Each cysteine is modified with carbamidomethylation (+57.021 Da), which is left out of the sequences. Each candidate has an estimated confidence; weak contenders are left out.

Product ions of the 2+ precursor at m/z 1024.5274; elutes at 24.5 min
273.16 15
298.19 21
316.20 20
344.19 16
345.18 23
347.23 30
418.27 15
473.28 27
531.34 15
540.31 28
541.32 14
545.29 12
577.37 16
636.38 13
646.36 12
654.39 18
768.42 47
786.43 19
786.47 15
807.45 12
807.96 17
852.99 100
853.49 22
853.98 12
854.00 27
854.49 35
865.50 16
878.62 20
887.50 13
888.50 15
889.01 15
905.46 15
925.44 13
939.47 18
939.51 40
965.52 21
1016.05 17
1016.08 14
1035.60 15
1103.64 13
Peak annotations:
mz,ion
273.16,b3+
316.20,a4+
344.19,b4+
347.23,y3+
418.27,y4+
531.34,y5+
540.31,b6+
636.38,b7-NH3+
768.42,b8+
852.99,y16++
853.49,a9+
865.50,y8-NH3+
888.50,y17++
939.51,y9+
Match: GTNAPVLDLIDGSYTLAAEK (confidence 90%)
Molecular formula: C90H146N22O32
Error: -3.5 ppm
Share of listed intensity explained: 46%
Cleavages seen: 8 of 19
Source protein: Vacuolar protein sorting-associated protein 38 (VPS38, Q05919)
Protein's organism: Saccharomyces cerevisiae
Measured neutral mass: 2047.040 Da
Termini: one end was not made by the enzyme
Residues whose order the peaks leave open: G1-N3, P5-V6, L7-D8, L9-D11, G12-T15, A18-K20

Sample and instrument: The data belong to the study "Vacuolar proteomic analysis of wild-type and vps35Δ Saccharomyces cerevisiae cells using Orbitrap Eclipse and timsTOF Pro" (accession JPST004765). Source species: Saccharomyces cerevisiae. For digestion, trypsin was used. Low-resolution MS/MS; allow 0.5 m/z on fragment masses.